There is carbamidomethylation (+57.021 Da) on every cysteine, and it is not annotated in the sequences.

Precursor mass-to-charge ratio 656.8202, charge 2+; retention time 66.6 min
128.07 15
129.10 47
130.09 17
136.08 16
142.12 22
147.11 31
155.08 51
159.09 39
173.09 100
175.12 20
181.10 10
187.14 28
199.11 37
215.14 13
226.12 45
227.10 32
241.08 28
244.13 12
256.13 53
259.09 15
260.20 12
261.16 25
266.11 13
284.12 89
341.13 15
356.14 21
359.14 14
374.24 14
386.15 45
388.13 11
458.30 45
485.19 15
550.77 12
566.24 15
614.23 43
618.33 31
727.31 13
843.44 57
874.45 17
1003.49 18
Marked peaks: 147.11 -> y1 | 260.20 -> y2 | 458.30 -> y4 | 618.33 -> y5 | 843.44 -> y7 | 284.12 -> b2 | 129.10 -> y1-H2O | 130.09 -> y1-NH3 | 266.11 -> b2-H2O | 128.07 -> a1 | 256.13 -> a2 | 341.13 -> internal CPT-H2O | 359.14 -> internal CPT | 386.15 -> internal PQC | 159.09 -> W immonium
Peptide candidates: {"(+26.02)-EQWPQCPTIK": "85%", "other": "15%"}
Modifications: an acetaldehyde adduct on the N-terminus | Cleavages seen: 6 of 9 | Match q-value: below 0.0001 | Order not fixed by the main ion series: E1-Q2, P4-Q5, P7-T8

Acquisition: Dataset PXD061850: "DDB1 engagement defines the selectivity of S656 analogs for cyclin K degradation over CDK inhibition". Organism(s): Homo sapiens. Conditions of this sample: strain: OCI-AML5; material: cells. The proteins had been digested by trypsin. Note that the data were acquired on Q Exactive HF with HCD fragmentation.